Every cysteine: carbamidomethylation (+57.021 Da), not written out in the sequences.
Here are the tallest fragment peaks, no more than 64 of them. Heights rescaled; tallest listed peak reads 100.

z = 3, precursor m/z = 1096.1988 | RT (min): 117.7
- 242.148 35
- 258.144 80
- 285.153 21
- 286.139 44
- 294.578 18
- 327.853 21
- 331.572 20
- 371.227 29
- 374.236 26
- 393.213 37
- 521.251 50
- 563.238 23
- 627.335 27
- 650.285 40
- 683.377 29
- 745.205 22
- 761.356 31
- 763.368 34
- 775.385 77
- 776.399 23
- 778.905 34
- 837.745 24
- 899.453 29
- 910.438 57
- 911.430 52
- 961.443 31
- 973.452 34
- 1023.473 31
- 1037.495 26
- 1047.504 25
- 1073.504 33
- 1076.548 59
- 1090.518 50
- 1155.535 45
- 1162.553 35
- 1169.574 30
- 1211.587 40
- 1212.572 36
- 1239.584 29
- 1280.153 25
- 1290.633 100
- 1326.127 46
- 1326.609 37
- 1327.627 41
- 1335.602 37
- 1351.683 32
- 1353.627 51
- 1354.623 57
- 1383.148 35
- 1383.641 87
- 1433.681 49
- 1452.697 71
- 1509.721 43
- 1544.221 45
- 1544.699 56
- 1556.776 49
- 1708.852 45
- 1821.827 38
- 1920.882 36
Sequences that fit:
1) SIGYTNAGTIEFLVDQDKNFYFLEMNTR [0.90]
Elemental formula: C148H220N36O47S
Theoretical neutral mass: 3285.5652 Da
Precursor mass error: +2.8 ppm
Matched intensity: 31%
Cleavages seen: 12 of 27
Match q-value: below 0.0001
Organism: Bacillus atrophaeus
Measured neutral mass: 3285.575 Da
Residues whose order the peaks leave open: S1-G3, G8-T9, I10-E11, F12-F20, M25-R28
Ion assignments: y21++ = 1290.633; b24++ = 1383.641; b3 = 258.144; y7 = 910.438; y4 = 521.251; y17++ = 1090.518; y24++ = 1433.681; y22++ = 1326.127; y19++ = 1211.587; y5 = 650.285; y23++ = 1383.148; y6 = 763.368; y8 = 1073.504; b10-NH3 = 961.443

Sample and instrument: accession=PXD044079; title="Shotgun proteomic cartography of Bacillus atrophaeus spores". The sample comes from Bacillus atrophaeus ATCC 9372. Sample details: strain: ATCC 9372; material: spores; extract: SDS-PAGE single band, trypsin digest. The protein sample was treated with trypsin for digestion. Recorded on Q Exactive HF.